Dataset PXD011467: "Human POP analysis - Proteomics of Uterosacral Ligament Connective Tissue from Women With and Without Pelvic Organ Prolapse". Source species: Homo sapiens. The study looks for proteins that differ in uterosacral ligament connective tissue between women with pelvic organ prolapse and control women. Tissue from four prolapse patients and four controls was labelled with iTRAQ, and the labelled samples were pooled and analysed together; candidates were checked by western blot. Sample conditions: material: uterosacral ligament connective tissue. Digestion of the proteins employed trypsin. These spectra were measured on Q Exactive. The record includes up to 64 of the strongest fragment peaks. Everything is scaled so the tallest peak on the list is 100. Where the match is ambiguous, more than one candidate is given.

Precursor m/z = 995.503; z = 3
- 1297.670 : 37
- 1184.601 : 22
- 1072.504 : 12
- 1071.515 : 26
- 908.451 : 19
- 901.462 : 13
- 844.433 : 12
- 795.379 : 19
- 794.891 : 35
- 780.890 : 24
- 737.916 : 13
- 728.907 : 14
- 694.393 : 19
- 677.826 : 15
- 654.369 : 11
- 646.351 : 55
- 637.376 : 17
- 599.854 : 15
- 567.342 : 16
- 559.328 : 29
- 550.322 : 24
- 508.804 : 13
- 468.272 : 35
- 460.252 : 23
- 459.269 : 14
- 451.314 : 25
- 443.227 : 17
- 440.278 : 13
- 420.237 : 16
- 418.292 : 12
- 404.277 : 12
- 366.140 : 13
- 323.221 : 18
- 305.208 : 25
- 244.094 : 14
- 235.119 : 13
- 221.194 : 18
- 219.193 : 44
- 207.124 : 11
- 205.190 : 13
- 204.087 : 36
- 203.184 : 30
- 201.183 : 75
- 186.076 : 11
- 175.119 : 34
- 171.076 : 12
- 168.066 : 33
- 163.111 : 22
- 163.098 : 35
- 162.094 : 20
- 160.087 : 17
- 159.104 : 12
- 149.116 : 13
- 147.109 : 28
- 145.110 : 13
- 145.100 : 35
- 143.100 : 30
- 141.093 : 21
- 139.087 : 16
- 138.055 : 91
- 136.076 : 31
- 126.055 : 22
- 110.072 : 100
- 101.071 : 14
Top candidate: (+304.21)-YVSHFETEGPHVLLYFDSVPTSR [very high]
Modified residues: an iTRAQ 8-plex tag on the N-terminus | Formula: C131[13C]7H202N33[15N]O40 | Share of listed intensity explained: 34% | Neutral mass: 2983.487 Da
Fragment assignments: imm H = 110.072; y6 = 646.351; y11 = 1297.670; b11 2+ = 794.891; b1 = 468.272; y1 = 175.119; imm Y = 136.076; y5 = 559.328; y9 = 1071.515; y4 = 460.252; y10 = 1184.601; y8 = 908.451; y4-NH3 = 443.227; b2 = 567.342; b9 2+ = 677.826; a1 = 440.278; b12 2+ = 844.433; b3 = 654.369